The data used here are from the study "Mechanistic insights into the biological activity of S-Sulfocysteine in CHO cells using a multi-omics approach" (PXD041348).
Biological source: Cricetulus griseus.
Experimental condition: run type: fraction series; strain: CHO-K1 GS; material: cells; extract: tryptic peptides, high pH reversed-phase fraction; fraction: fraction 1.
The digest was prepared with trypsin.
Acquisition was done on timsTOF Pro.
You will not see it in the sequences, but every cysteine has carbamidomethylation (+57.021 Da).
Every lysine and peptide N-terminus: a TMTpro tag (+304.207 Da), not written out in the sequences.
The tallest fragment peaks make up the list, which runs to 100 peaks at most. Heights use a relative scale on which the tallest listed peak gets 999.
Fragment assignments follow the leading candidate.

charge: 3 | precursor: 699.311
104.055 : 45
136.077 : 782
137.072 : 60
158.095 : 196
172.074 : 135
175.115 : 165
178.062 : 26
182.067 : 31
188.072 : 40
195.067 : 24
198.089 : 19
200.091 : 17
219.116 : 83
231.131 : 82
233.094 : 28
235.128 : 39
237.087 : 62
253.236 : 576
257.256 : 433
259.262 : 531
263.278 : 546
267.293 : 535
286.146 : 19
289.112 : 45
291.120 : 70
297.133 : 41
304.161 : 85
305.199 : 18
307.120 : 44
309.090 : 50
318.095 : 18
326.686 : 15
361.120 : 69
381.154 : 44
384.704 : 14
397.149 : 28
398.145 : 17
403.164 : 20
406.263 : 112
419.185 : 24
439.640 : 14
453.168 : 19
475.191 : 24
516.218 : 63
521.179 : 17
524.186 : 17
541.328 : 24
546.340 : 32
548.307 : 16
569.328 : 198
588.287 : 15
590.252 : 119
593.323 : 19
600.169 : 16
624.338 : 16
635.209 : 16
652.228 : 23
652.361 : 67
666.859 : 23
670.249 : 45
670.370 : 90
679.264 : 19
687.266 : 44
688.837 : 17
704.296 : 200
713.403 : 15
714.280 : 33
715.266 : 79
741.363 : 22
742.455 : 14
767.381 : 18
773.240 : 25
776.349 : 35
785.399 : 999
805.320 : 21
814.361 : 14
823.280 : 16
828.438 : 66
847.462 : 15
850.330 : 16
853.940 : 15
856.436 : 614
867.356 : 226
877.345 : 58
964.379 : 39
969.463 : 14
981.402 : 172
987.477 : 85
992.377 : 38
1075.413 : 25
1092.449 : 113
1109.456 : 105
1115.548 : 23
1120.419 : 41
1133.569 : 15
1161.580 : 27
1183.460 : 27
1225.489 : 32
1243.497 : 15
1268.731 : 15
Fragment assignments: 304.16 = y2 +ER; 419.19 = y3 +D; 590.25 = y5 +GN; 704.30 = y6 +N; 867.36 = y7 +Y; 981.40 = y8 +N; 1109.46 = y9 +Q; 406.26 = b1 +T; 569.33 = b2 +Y; 670.37 = b3 +T; 785.40 = b4 +D; 856.44 = b5 +A; 987.48 = b6 +M; 1115.55 = b7 +Q; 158.10 = y1-NH3; 286.15 = y2-H2O; 687.27 = y6-NH3; 850.33 = y7-NH3; 964.38 = y8-NH3; 652.36 = b3-H2O; 767.38 = b4-H2O; 969.46 = b6-H2O; 541.33 = a2; 828.44 = a5; 104.06 = imm. M; 136.08 = imm. Y
Peptide call: TYTDAMQNYNGNDER (99%)
Molecular formula: C80[13C]7H131N23[15N]2O33S; Explained intensity: 46%; Order taken from the database: G11-N12, E14-R15